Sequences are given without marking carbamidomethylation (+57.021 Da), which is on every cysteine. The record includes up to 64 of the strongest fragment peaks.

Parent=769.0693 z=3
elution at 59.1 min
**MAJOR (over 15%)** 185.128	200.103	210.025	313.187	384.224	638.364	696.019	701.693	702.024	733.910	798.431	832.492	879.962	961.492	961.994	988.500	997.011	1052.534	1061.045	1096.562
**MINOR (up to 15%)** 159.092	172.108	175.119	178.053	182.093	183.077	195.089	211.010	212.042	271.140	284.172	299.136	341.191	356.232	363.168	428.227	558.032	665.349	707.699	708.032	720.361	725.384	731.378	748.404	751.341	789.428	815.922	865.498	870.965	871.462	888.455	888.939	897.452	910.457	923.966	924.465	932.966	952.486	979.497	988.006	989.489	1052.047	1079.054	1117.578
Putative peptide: LAQAYYESTRKENLPISGHK
ID confidence: very strong
Mods: none | Chemical formula: C102H161N29O32 | Monoisotopic mass: 2304.1862 Da | Precursor error: -0.1 ppm | Matched intensity: 72% | Bonds covered: 12 of 19 | From protein: Filaggrin (FLG, P20930) | Residues: 81-100 | Organism: Homo sapiens | Observed mass: 2304.186 Da | Residues the ladder does not order: S8-E12, N13-L14, P15-I16, H19-K20
Marked peaks: {"172.108": "int AQ-CO", "185.128": "b2", "195.089": "int GH", "200.103": "int AQ", "271.140": "int AQA", "284.172": "y2", "313.187": "b3", "341.191": "y3", "356.232": "a4", "363.168": "int QAY", "384.224": "b4", "428.227": "y4", "638.364": "y6", "707.699": "y18+++", "708.032": "y18+++ iso1", "731.378": "y19+++", "733.910": "y13++", "789.428": "y14-H2O++", "798.431": "y14++", "865.498": "y8", "870.965": "y15-H2O++", "871.462": "y15-H2O++ iso1", "879.962": "y15++", "952.486": "y16-H2O++", "961.492": "y16++", "961.994": "y16++ iso1", "988.006": "y17-H2O++", "988.500": "y17-NH3++", "997.011": "y17++", "1052.047": "y18-H2O++", "1052.534": "y18-NH3++", "1061.045": "y18++", "1096.562": "y19++"}

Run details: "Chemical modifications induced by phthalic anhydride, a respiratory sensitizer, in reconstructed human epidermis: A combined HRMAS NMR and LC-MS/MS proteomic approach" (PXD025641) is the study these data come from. The biological source of the sample is Homo sapiens. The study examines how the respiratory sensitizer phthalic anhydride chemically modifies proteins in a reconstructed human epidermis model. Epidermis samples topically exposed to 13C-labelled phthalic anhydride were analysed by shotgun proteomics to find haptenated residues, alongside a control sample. The sample: material: reconstructed human epidermis. Cleavage enzyme: trypsin. Acquisition was done on Q Exactive HF.